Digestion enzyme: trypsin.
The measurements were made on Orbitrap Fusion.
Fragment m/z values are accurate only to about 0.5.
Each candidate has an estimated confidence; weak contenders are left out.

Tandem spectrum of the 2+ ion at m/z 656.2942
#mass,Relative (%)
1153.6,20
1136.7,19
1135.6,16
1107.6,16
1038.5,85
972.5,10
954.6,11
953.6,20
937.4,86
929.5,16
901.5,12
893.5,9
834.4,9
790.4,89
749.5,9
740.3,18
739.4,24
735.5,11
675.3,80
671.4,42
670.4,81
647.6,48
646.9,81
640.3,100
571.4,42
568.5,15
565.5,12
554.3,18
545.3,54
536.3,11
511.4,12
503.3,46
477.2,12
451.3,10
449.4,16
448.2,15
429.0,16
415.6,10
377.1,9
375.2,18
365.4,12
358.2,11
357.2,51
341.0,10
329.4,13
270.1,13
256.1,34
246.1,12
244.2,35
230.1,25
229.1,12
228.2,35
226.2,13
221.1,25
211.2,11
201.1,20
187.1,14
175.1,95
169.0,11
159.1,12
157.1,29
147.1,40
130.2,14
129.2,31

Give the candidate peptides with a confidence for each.
  SSVTFDGDEQAR (confidence 0.99)

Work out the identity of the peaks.
147.1 = a2; 157.1 = b2-H2O or y1-H2O; 175.1 = y1 or b2; 228.2 = y2-H2O; 246.1 = y2 or a3; 256.1 = b3-H2O; 357.2 = b4-H2O; 358.2 = b4-H2O isotope; 375.2 = b4; 503.3 = y4; 675.3 = y6; 790.4 = y7; 937.4 = y8; 1038.5 = y9

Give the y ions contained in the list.
y4, y6, y7, y8 and y9.